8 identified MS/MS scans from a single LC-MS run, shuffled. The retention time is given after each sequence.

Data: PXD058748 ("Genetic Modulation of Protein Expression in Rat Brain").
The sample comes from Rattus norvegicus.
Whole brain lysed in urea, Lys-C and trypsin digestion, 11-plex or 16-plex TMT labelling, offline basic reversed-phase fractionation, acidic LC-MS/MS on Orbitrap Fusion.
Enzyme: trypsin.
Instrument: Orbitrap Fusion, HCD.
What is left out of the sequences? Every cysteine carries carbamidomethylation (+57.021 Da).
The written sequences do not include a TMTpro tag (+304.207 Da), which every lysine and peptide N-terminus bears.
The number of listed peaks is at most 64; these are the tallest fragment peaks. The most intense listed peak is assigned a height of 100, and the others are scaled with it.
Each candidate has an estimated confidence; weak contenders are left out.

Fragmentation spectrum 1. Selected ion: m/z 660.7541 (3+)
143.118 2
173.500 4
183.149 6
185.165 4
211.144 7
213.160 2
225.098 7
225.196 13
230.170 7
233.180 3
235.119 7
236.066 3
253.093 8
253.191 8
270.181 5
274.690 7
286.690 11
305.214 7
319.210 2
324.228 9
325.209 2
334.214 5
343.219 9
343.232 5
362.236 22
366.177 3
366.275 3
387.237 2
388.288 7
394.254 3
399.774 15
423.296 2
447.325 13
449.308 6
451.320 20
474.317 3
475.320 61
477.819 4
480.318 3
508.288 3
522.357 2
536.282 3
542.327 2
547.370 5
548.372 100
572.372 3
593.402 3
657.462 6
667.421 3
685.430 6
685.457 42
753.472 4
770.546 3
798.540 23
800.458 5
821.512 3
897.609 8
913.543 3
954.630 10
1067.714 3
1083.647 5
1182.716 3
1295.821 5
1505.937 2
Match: GIPILVGLLDHPK, secure, 99%
Ions assigned:
ion	m/z
internal-IP-28	183.149
internal-LV-28	185.165
internal-IP	211.144
internal-LV	213.160
internal-DH-28	225.098
internal-HP	235.119
internal-DH	253.093
internal-LVG	270.181
y2^2	274.690
cleaved tag	305.214
internal-IPI	324.228
y3^2	343.219
b1	362.236
internal-LDH	366.177
internal-PILV	423.296
a2	447.325
y1	451.320
b2	475.320
internal-PILVG	480.318
y7^2	542.327
y2	548.372
b3	572.372
internal-PILVGL	593.402
a4	657.462
y3-18	667.421
y3	685.430
b4	685.457
y11^2	753.472
a5	770.546
b5	798.540
y4	800.458
b6	897.609
y5	913.543
b7	954.630
b8	1067.714
y7	1083.647
y8	1182.716
b10	1295.821
y11	1505.937
RT: 96.4 min

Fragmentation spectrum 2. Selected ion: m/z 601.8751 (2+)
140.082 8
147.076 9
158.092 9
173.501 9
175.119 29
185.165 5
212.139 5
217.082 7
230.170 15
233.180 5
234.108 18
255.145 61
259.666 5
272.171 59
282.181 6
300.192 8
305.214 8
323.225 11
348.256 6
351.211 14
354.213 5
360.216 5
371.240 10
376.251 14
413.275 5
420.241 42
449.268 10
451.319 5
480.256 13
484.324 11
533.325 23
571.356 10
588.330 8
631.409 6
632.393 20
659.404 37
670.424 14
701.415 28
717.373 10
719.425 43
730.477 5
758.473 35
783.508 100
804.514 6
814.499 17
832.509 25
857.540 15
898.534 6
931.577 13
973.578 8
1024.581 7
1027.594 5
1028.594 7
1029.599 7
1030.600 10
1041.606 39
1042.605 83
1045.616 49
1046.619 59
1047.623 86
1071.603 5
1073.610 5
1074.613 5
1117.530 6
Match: DIVSLVPR, secure, 99%
Ions assigned:
ion	m/z
y1-17	158.092
y1	175.119
y2-17	255.145
y2	272.171
internal-IVS-18	282.181
internal-IVS	300.192
cleaved tag	305.214
y3-17	354.213
y3	371.240
internal-IVSL	413.275
b1	420.241
y4	484.324
b2	533.325
y5	571.356
b3	632.393
y6	670.424
b4-18	701.415
b4	719.425
y7	783.508
a5	804.514
b5-18	814.499
b5	832.509
b6	931.577
RT: 65.8 min

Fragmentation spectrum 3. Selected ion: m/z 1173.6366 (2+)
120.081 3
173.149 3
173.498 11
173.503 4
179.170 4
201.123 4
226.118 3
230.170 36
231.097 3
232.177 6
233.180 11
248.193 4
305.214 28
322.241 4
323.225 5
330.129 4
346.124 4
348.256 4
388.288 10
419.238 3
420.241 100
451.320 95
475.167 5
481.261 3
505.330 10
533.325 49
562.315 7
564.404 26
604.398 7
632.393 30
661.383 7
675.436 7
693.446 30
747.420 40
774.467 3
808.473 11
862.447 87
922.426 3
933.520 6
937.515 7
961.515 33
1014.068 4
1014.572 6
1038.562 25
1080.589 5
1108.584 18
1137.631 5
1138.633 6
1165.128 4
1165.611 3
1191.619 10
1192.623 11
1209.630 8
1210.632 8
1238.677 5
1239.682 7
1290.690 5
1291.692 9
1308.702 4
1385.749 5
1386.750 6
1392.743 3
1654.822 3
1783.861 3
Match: DLVDDVFTVTEDEIK, secure, 99%
Ions assigned:
ion	m/z
Imm-F	120.081
internal-TV	201.123
internal-TE	231.097
cleaved tag	305.214
internal-VDD	330.129
internal-TED	346.124
b1	420.241
y1	451.320
internal-TEDE	475.167
a2	505.330
b2	533.325
y2	564.404
a3	604.398
b3	632.393
y3-18	675.436
y3	693.446
b4	747.420
y4	808.473
b5	862.447
a6	933.520
y5	937.515
b6	961.515
y6	1038.562
a7	1080.589
b7	1108.584
y7	1137.631
y7+i	1138.633
p-17^2	1165.128
b8-18	1191.619
b8-18+i	1192.623
b8	1209.630
b8+i	1210.632
y8	1238.677
y8+i	1239.682
b9-18	1290.690
b9	1308.702
y9	1385.749
y9+i	1386.750
RT: 96.7 min

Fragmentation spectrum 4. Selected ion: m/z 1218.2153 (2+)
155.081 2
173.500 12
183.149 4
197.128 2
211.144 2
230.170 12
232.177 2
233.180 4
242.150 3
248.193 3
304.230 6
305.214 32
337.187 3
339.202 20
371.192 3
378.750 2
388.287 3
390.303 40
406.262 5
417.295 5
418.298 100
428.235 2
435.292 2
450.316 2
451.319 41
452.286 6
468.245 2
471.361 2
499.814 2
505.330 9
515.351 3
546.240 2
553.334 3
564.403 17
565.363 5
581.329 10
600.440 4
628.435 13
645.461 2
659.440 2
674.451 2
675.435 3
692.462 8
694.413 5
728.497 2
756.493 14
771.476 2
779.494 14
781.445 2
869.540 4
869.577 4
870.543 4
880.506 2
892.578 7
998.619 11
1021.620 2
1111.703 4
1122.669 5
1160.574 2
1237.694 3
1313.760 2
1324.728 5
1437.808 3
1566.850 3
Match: LPLQIEISDTELSQIK, secure, 99%
Ions assigned:
ion	m/z
internal-PL-28	183.149
internal-PL	211.144
internal-LQ	242.150
cleaved tag	305.214
internal-PLQ	339.202
internal-QIE	371.192
a1	390.303
b1	418.298
y1	451.319
internal-PLQI	452.286
b2	515.351
y2	564.403
internal-PLQIE	581.329
a3	600.440
b3	628.435
y3-18	674.451
y3-17	675.435
y3	692.462
internal-PLQIEI	694.413
a4	728.497
b4	756.493
y4	779.494
b5	869.577
y5	892.578
b6	998.619
y6	1021.620
b7	1111.703
y7	1122.669
y8	1237.694
b9	1313.760
y9	1324.728
y10	1437.808
y11	1566.850
RT: 95.1 min

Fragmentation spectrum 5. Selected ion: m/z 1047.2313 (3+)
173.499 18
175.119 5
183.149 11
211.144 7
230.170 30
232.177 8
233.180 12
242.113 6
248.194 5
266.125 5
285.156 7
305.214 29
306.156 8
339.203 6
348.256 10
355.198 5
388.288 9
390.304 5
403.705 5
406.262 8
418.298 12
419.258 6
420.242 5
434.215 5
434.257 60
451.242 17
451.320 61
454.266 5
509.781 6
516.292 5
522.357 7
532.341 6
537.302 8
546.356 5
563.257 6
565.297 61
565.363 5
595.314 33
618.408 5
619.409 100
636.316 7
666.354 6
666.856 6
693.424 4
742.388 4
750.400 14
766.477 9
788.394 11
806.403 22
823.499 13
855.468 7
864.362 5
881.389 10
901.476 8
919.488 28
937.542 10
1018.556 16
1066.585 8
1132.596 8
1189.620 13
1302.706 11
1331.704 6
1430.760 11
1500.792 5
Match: EMPGSLVNGLQPLPAHQENGFPAK, secure, 99%
Ions assigned:
ion	m/z
internal-PL-28	183.149
internal-PL	211.144
internal-PGS	242.113
internal-HQ	266.125
internal-NGL	285.156
cleaved tag	305.214
internal-PAH	306.156
internal-LQP	339.203
internal-PGSL	355.198
a1	406.262
internal-PAHQ	434.215
b1	434.257
y1	451.320
internal-PGSLV	454.266
internal-PLPAH	516.292
y2	522.357
a2	537.302
internal-PAHQE	563.257
b2	565.297
y3	619.409
y9^2	666.354
y9^2+i	666.856
y11^2	750.400
y4	766.477
b5-18	788.394
b5	806.403
y5	823.499
y13^2	855.468
b6-18	901.476
b6	919.488
y6	937.542
b7	1018.556
y7	1066.585
b8	1132.596
b9	1189.620
b10	1302.706
y9	1331.704
b11	1430.760
RT: 85.1 min

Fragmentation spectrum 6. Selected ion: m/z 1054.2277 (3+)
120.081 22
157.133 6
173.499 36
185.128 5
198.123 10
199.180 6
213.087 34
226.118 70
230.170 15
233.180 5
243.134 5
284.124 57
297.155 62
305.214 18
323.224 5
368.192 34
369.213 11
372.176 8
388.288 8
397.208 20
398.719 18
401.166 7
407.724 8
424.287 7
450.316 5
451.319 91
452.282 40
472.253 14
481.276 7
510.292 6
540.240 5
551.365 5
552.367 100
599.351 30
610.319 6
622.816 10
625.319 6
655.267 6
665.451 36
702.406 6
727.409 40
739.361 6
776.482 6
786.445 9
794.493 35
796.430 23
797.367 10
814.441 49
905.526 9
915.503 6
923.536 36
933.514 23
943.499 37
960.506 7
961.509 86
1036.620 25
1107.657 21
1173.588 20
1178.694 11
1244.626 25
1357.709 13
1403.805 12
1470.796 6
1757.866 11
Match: FFQSFPDALIDGDPQAALEELTK, secure, 99%
Ions assigned:
ion	m/z
Imm-F	120.081
internal-AL-28	157.133
internal-AL	185.128
internal-PQ-28	198.123
internal-PD	213.087
internal-PQ	226.118
internal-LE	243.134
internal-PDA	284.124
internal-PQA	297.155
cleaved tag	305.214
internal-PQAA	368.192
internal-LEE	372.176
internal-PDAL	397.208
internal-IDGD	401.166
a1	424.287
y1	451.319
b1	452.282
internal-PQAAL	481.276
internal-PDALI	510.292
y2	552.367
b2	599.351
internal-PQAALE	610.319
internal-PDALID	625.319
y3	665.451
y10^2	702.406
b3	727.409
y4-18	776.482
a4	786.445
y4	794.493
b4-18	796.430
b4	814.441
y5-18	905.526
y5	923.536
a5	933.514
b5-18	943.499
b5	961.509
y6	1036.620
y7	1107.657
b7	1173.588
y8	1178.694
b8	1244.626
b9	1357.709
y10	1403.805
b10	1470.796
b13	1757.866
RT: 101.3 min

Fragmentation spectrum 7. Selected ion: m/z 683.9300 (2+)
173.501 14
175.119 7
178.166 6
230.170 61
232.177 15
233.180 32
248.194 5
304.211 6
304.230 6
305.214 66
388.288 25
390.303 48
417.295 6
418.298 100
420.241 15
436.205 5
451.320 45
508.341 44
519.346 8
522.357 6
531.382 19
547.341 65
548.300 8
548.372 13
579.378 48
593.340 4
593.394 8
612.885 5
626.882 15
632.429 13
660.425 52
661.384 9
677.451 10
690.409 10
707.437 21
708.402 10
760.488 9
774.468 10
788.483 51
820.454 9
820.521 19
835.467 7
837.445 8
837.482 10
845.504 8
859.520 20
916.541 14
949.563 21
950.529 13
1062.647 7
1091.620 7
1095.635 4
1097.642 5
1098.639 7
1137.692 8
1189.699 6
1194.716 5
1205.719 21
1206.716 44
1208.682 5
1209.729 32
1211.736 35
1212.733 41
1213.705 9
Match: ILENAAK, secure, 99%
Ions assigned:
ion	m/z
cleaved tag	305.214
a1	390.303
b1	418.298
y1	451.320
y2	522.357
b2	531.382
y3	593.394
a3	632.429
b3	660.425
y4-17	690.409
y4	707.437
b4	774.468
b5	845.504
b6	916.541
y6	949.563
RT: 45.3 min

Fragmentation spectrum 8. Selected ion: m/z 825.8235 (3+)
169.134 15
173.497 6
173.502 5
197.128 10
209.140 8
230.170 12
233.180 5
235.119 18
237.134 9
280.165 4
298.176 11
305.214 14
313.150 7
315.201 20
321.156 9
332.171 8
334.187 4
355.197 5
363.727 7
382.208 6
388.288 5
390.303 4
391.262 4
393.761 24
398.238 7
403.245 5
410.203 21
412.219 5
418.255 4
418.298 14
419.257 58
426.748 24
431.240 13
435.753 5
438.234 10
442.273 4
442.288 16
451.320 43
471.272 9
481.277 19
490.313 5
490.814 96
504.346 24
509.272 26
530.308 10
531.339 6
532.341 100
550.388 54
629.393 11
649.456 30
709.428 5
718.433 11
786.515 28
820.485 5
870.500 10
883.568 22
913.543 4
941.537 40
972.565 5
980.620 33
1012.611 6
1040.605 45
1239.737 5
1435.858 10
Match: NLPPSGAVPVTGTPPHVVK, secure, 99%
Ions assigned:
ion	m/z
internal-VP-28	169.134
internal-VP	197.128
internal-HV-28	209.140
internal-PH	235.119
internal-HV	237.134
internal-PVT-18	280.165
internal-PVT	298.176
cleaved tag	305.214
internal-PSGA	313.150
internal-PPH	332.171
internal-PHV	334.187
internal-PVTG	355.197
a1	391.262
y4^2	393.761
internal-PPSGA	410.203
internal-PSGAV	412.219
b1	419.257
internal-PPHV	431.240
y5^2	442.288
y1	451.320
y6^2	490.814
a2	504.346
internal-PPSGAV	509.272
internal-PPHVV	530.308
b2	532.341
y2	550.388
b3	629.393
y3	649.456
y11^2	718.433
y4	786.515
b6	870.500
y5	883.568
a7	913.543
b7	941.537
y17^2	972.565
y6	980.620
a8	1012.611
b8	1040.605
y9	1239.737
y11	1435.858
RT: 59.7 min